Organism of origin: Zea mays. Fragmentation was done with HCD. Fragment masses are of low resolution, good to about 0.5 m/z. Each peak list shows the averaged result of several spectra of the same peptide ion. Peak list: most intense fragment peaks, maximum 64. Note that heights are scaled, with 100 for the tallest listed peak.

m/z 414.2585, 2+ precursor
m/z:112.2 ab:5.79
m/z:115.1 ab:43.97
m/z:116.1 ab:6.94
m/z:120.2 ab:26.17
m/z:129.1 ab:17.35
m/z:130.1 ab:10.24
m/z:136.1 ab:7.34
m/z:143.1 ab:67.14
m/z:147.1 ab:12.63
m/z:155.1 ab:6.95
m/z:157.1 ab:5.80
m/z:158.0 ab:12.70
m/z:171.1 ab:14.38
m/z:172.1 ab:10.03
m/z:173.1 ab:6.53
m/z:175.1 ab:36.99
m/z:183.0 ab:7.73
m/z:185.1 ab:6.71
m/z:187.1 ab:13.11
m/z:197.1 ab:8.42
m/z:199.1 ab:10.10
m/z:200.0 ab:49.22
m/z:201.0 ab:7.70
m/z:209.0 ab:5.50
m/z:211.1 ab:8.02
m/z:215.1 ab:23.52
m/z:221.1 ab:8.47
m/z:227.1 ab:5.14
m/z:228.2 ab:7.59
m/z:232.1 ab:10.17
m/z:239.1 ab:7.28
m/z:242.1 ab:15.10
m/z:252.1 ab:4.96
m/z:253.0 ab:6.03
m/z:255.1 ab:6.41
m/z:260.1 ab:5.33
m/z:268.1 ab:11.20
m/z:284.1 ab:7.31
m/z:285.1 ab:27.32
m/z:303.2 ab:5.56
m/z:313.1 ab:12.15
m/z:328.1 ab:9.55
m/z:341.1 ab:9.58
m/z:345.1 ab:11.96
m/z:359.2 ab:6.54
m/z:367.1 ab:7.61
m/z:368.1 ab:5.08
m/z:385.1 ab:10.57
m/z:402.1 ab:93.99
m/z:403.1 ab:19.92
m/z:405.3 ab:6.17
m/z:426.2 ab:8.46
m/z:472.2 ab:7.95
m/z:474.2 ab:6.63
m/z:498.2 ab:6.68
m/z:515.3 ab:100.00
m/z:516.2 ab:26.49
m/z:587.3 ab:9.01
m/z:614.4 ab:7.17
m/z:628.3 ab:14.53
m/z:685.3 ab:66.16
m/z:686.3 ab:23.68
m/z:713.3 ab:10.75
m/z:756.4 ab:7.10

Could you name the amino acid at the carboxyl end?
R, arginine.

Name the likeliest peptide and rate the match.
AAGLLGLGR
Confidence in the match: 99%

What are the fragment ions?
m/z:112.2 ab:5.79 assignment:?
m/z:115.1 ab:43.97 assignment:a2
m/z:116.1 ab:6.94 assignment:?
m/z:120.2 ab:26.17 assignment:?
m/z:129.1 ab:17.35 assignment:?
m/z:130.1 ab:10.24 assignment:?
m/z:136.1 ab:7.34 assignment:?
m/z:143.1 ab:67.14 assignment:b2
m/z:147.1 ab:12.63 assignment:?
m/z:155.1 ab:6.95 assignment:?
m/z:157.1 ab:5.80 assignment:y1-H2O
m/z:158.0 ab:12.70 assignment:y1-NH3
m/z:171.1 ab:14.38 assignment:?
m/z:172.1 ab:10.03 assignment:?
m/z:173.1 ab:6.53 assignment:?
m/z:175.1 ab:36.99 assignment:y1
m/z:183.0 ab:7.73 assignment:?
m/z:185.1 ab:6.71 assignment:?
m/z:187.1 ab:13.11 assignment:?
m/z:197.1 ab:8.42 assignment:?
m/z:199.1 ab:10.10 assignment:?
m/z:200.0 ab:49.22 assignment:b3
m/z:201.0 ab:7.70 assignment:?
m/z:209.0 ab:5.50 assignment:?
m/z:211.1 ab:8.02 assignment:?
m/z:215.1 ab:23.52 assignment:?
m/z:221.1 ab:8.47 assignment:?
m/z:227.1 ab:5.14 assignment:?
m/z:228.2 ab:7.59 assignment:?
m/z:232.1 ab:10.17 assignment:y2
m/z:239.1 ab:7.28 assignment:?
m/z:242.1 ab:15.10 assignment:?
m/z:252.1 ab:4.96 assignment:?
m/z:253.0 ab:6.03 assignment:?
m/z:255.1 ab:6.41 assignment:?
m/z:260.1 ab:5.33 assignment:?
m/z:268.1 ab:11.20 assignment:?
m/z:284.1 ab:7.31 assignment:?
m/z:285.1 ab:27.32 assignment:a4
m/z:303.2 ab:5.56 assignment:?
m/z:313.1 ab:12.15 assignment:b4
m/z:328.1 ab:9.55 assignment:y3-NH3
m/z:341.1 ab:9.58 assignment:?
m/z:345.1 ab:11.96 assignment:y3
m/z:359.2 ab:6.54 assignment:?
m/z:367.1 ab:7.61 assignment:?
m/z:368.1 ab:5.08 assignment:?
m/z:385.1 ab:10.57 assignment:y4-NH3
m/z:402.1 ab:93.99 assignment:y4
m/z:403.1 ab:19.92 assignment:y4 isotope
m/z:405.3 ab:6.17 assignment:prec-H2O 2+
m/z:426.2 ab:8.46 assignment:b5
m/z:472.2 ab:7.95 assignment:?
m/z:474.2 ab:6.63 assignment:?
m/z:498.2 ab:6.68 assignment:y5-NH3
m/z:515.3 ab:100.00 assignment:y5
m/z:516.2 ab:26.49 assignment:y5 isotope
m/z:587.3 ab:9.01 assignment:?
m/z:614.4 ab:7.17 assignment:?
m/z:628.3 ab:14.53 assignment:y6
m/z:685.3 ab:66.16 assignment:y7
m/z:686.3 ab:23.68 assignment:y7 isotope
m/z:713.3 ab:10.75 assignment:?
m/z:756.4 ab:7.10 assignment:y8